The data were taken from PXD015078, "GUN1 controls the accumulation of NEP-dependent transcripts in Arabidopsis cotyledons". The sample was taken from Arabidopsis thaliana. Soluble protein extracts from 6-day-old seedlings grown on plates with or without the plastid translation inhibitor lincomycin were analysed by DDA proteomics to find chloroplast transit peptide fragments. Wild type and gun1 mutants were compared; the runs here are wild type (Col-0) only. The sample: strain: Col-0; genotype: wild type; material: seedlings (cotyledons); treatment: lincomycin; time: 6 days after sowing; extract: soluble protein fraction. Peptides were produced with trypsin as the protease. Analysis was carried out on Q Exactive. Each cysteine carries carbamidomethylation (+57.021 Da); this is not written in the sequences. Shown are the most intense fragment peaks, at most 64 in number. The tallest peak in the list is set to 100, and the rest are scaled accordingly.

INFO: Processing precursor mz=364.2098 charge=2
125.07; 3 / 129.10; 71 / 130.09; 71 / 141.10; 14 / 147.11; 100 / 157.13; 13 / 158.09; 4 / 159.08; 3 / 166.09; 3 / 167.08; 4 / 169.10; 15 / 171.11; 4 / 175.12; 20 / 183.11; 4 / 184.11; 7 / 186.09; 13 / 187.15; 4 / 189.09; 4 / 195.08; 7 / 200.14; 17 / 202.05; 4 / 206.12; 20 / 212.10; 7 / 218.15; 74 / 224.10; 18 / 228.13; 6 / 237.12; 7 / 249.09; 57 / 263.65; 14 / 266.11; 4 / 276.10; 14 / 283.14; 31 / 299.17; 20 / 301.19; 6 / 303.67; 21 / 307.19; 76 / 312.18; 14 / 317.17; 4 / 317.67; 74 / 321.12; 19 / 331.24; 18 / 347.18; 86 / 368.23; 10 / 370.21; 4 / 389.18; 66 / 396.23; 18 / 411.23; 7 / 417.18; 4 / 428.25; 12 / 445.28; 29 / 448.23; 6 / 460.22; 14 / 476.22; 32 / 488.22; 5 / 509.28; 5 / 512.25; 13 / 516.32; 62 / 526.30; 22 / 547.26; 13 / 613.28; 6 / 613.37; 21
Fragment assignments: 147.11 is y1 +K, 218.15 is y2 +A, 331.24 is y3 +L, 445.28 is y4 +N, 516.32 is y5 +A, 613.37 is y6 +P, 307.19 is y6(2+), 212.10 is b2 +NP, 283.14 is b3 +A, 129.10 is y1-18, 130.09 is y1-17, 200.14 is y2-18, 428.25 is y4-17, 195.08 is b2-17, 266.11 is b3-17, 184.11 is a2, 299.17 is int(ANL), 370.21 is int(ANLA), 396.23 is int(PANL)
Proposed peptides:
- NPANLAK (confidence 0.99)
PTMs: none
Precursor error: +3.6 ppm
Share of listed intensity explained: 49%
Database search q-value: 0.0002
Neutral mass: 726.405 Da